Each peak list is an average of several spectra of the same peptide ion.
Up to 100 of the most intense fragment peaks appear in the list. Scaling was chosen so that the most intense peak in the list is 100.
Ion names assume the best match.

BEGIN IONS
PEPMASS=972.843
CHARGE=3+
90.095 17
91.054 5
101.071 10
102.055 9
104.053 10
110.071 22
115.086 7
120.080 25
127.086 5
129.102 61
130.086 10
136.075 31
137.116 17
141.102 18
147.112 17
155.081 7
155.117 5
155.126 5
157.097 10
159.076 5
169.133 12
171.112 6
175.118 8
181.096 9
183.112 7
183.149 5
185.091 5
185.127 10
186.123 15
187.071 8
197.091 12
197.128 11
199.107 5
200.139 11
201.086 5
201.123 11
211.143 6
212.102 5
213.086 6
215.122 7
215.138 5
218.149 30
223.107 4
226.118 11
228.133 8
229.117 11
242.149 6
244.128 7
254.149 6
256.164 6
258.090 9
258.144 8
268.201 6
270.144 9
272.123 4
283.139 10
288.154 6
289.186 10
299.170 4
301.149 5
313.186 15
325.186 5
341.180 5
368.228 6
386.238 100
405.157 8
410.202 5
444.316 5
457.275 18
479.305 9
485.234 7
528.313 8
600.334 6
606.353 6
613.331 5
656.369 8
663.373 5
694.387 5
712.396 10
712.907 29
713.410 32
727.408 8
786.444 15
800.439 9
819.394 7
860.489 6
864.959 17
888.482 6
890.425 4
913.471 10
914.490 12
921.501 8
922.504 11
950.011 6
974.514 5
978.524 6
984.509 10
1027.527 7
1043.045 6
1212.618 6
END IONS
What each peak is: 102.055 imm(E), 104.053 imm(M), 120.080 imm(F), 129.102 y1-H2O, 130.086 y1-NH3, 147.112 y1, 186.123 a2, 197.091 b2-NH3, 200.139 y2-H2O, 201.123 y2-NH3, 218.149 y2, 228.133 internal VAG, 258.144 internal GSL, 270.144 internal VST-H2O, 272.123 internal VGD, 288.154 internal VST, 289.186 y3, 301.149 internal GDK, 313.186 b3, 368.228 y4-H2O, 386.238 y4, 457.275 y5, 485.234 b5, 528.313 y6, 613.331 b6, 656.369 y8, 694.387 b7-H2O, 712.396 b7, 727.408 y9, 913.471 y11, 984.509 y12, 1212.618 y14
Possible identities:
#1 VNVGDKVSTGSLIM(carb)IFEVAGEAGAAAPAAK [very strong]
PTMs: carbamylation on M14
Elemental formula: C127H210N34O42S
Calculated monoisotopic mass: 2915.5063 Da
Intensity explained: 44%
Backbone bonds with an ion: 15 of 29
Order taken from the database: V1-V3, G4-D5, S8-F16, E17-V18, G20-E21, G23-A24

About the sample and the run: The sample was obtained from Escherichia coli. The spectra were recorded with HCD fragmentation.